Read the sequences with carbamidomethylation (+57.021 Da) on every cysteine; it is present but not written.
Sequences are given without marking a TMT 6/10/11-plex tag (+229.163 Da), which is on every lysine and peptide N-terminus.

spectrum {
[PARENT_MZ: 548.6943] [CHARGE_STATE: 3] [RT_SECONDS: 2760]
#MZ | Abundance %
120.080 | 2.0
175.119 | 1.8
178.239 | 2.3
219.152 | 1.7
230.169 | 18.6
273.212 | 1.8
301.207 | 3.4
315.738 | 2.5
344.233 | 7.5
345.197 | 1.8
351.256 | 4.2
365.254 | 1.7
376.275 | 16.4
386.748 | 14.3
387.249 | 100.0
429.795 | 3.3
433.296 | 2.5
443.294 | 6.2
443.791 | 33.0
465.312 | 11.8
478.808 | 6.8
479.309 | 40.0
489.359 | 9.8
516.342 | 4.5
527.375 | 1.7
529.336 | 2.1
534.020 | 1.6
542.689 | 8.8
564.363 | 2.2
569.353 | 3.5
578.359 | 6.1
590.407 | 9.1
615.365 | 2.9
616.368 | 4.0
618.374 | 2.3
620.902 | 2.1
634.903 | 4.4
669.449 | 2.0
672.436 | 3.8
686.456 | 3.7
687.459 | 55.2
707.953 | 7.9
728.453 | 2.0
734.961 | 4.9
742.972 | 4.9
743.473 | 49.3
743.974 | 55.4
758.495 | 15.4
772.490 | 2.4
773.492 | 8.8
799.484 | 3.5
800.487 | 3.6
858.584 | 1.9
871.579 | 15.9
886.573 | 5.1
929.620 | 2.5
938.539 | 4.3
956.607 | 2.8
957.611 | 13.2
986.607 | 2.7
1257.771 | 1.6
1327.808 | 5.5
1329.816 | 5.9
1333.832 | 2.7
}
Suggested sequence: AKDIAPTLK (99%)
Precursor mass error: +1.2 ppm; Matched intensity: 61%; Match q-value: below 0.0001
Marked peaks:
* 230.17 = intact tag
* 273.21 = a1
* 301.21 = b1
* 344.23 = y4 2+
* 376.28 = y1
* 387.25 = b3 2+
* 443.79 = b4 2+
* 479.31 = b5 2+
* 489.36 = y2
* 542.69 = p-H2O 3+
* 569.35 = b7-H2O 2+
* 578.36 = b7 2+
* 590.41 = y3
* 634.90 = b8 2+
* 669.45 = y4-H2O
* 672.44 = y8 2+
* 687.46 = y4
* 758.50 = y5
* 773.49 = b3
* 858.58 = a4
* 871.58 = y6
* 886.57 = b4
* 929.62 = a5
* 957.61 = b5
* 986.61 = y7

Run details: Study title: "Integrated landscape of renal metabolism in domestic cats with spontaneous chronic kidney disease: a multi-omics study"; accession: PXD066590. Sample organism: Felis catus. The sample: material: kidney medulla. Digestion enzyme: trypsin. Which instrument? Orbitrap Fusion Lumos.